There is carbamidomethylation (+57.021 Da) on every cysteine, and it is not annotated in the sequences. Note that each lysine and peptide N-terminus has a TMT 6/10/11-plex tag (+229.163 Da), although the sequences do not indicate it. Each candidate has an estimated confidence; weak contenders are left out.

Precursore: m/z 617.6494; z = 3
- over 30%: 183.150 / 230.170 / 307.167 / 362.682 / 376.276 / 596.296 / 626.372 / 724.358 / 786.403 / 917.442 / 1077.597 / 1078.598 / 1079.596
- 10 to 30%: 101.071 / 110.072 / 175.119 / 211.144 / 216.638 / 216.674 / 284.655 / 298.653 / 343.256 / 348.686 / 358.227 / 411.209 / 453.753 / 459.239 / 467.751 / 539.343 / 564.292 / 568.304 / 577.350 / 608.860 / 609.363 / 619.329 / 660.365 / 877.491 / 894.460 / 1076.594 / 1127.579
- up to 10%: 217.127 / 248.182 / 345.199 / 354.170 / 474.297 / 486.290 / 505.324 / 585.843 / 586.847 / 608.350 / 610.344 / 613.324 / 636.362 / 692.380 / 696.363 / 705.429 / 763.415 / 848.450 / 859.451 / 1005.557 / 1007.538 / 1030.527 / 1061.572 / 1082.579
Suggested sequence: DNHQPIMCSYK (prob. 99%)
Mods: only the fixed ones
Molecular formula: C74[13C]8H129N19[15N]2O23S2
Bond coverage: 10 of 10
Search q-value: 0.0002
Marked peaks:
376.276,y1
539.343,y2
626.372,y3
786.403,y4
917.442,y5
1030.527,y6
1127.579,y7
564.292,y7^2+
345.199,b1
459.239,b2
596.296,b3
298.653,b3^2+
724.358,b4
362.682,b4^2+
411.209,b5^2+
467.751,b6^2+
354.170,b4-NH3^2+
568.304,a3
696.363,a4
183.150,int PI-CO
211.144,int PI
101.071,Imm-Q
110.072,Imm-H
230.170,tag ion

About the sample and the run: In terms of species, the sample is from Rattus norvegicus. Cleavage enzyme: trypsin. Fragmentation: HCD; instrument: Q Exactive HF.